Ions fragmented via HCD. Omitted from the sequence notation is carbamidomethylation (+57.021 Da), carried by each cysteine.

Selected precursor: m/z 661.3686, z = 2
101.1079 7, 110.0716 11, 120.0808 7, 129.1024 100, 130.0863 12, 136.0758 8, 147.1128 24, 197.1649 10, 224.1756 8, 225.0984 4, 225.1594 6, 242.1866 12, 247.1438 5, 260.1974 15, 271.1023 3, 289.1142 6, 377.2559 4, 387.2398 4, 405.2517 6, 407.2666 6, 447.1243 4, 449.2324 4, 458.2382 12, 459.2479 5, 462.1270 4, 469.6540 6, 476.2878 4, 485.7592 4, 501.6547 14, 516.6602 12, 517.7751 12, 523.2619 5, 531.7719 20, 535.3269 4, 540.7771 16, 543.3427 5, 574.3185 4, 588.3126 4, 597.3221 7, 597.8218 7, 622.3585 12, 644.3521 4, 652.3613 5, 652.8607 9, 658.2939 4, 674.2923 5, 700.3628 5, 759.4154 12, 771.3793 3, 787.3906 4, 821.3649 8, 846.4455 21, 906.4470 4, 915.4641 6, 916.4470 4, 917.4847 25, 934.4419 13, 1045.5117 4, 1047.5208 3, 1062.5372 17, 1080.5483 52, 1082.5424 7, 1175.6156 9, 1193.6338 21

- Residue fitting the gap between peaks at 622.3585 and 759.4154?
  The spacing comes out at 137.0569. That corresponds to histidine (H), residue mass 137.0589.

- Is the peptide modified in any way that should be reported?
  No, there is none to report.

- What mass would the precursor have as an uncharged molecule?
  M = (m/z − 1.00728) × 2 = 1320.723 Da.

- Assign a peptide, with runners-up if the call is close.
  - KLYASHSQFIK (prob. 0.99)

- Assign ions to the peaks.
  101.1079 = a1; 110.0716 = Imm-H; 120.0808 = Imm-F; 129.1024 = y1-H2O; 130.0863 = y1-NH3; 136.0758 = Imm-Y; 147.1128 = y1; 224.1756 = b2-H2O; 225.0984 = internal SH; 225.1594 = b2-NH3; 242.1866 = b2; 260.1974 = y2; 377.2559 = a3; 387.2398 = b3-H2O; 405.2517 = b3; 407.2666 = y3; 449.2324 = b8-H2O 2+; 458.2382 = b8 2+; 459.2479 = y8 2+; 476.2878 = b4; 523.2619 = b9-NH3 2+; 531.7719 = b9 2+; 535.3269 = y4; 540.7771 = y9 2+; 588.3126 = b10 2+; 597.3221 = y10 2+; 597.8218 = y10 2+ iso1; 622.3585 = y5; 652.3613 = precursor-H2O 2+; 652.8607 = precursor-NH3 2+; 759.4154 = y6; 846.4455 = y7; 915.4641 = b8; 917.4847 = y8; 1045.5117 = b9-NH3; 1062.5372 = b9; 1080.5483 = y9; 1175.6156 = b10; 1193.6338 = y10

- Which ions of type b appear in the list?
  b2, b3, b4, b8, b9 and b10.

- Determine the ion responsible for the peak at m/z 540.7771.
  The signal at m/z 540.7771 corresponds to y9 2+, namely the last 9 residues (YASHSQFIK), charge 2+.